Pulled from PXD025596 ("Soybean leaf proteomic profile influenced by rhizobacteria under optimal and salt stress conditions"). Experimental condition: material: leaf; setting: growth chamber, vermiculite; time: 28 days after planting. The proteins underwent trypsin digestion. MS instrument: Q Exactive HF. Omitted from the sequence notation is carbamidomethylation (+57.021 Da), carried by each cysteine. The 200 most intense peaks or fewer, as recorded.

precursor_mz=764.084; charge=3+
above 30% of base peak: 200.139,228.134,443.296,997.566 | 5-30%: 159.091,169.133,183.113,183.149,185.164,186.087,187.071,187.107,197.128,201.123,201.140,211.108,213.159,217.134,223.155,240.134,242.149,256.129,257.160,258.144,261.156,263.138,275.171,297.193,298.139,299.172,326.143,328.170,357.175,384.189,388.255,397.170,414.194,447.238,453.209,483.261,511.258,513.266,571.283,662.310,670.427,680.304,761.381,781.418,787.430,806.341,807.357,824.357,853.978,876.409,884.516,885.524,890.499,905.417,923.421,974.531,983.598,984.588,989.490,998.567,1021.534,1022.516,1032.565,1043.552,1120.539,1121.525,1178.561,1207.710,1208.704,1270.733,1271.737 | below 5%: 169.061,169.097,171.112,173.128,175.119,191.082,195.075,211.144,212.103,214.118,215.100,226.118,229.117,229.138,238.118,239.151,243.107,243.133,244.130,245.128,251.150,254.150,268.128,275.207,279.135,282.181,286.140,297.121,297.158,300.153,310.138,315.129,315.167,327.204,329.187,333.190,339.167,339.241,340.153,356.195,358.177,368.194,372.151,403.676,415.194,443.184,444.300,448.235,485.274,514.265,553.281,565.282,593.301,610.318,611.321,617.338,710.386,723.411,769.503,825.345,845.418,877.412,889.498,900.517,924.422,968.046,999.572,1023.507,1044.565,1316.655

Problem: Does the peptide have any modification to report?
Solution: Modifications to report: none.

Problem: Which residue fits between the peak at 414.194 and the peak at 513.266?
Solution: gap=99.072; residue=valine (V); residue mass=99.068

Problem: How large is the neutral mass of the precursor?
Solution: Subtract 1.00728 from the m/z and multiply the result by 3: 2289.230 Da.

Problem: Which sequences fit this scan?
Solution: NLEGVAGGAGEKPIPLGENVLQK, 0.99

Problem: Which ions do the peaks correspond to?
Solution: [(186.09, "internal AGG"), (200.14, "a(2)"), (211.11, "b(2)-17"), (228.13, "b(2)"), (229.14, "b(2) M+1"), (243.11, "internal GGAG"), (257.16, "y(2)-18"), (258.14, "y(2)-17"), (268.13, "internal EGV-18"), (275.17, "y(2)"), (286.14, "internal EGV"), (297.16, "internal GEK-18"), (300.15, "internal LEG"), (315.13, "internal GAGE"), (315.17, "internal GEK"), (327.20, "internal NVL"), (329.19, "a(3)"), (339.17, "b(3)-18"), (339.24, "internal KPI"), (340.15, "b(3)-17"), (357.18, "b(3)"), (358.18, "b(3) M+1"), (388.26, "y(3)"), (397.17, "b(4)-17"), (414.19, "b(4)"), (415.19, "b(4) M+1"), (485.27, "a(5)"), (513.27, "b(5)"), (514.27, "b(5) M+1"), (610.32, "internal PLGENV"), (787.43, "y(7)"), (853.98, "y(17)^2+"), (889.50, "y(18)^2+"), (900.52, "y(8)"), (997.57, "y(9)"), (998.57, "y(9) M+1"), (999.57, "y(9) M+2"), (1207.71, "y(11)"), (1208.70, "y(11) M+1")]
Probable co-eluting peptide: HIEDGQGSVVSSLVDVNIPAKK, charge 3, m/z 764.75; its peaks: b(2) 251.15, y(2) 275.21, y(4) 443.30, y(6) 670.43, b(6) 680.30, b(8) 824.36, y(8) 884.52, b(9) 923.42, y(12) 1270.73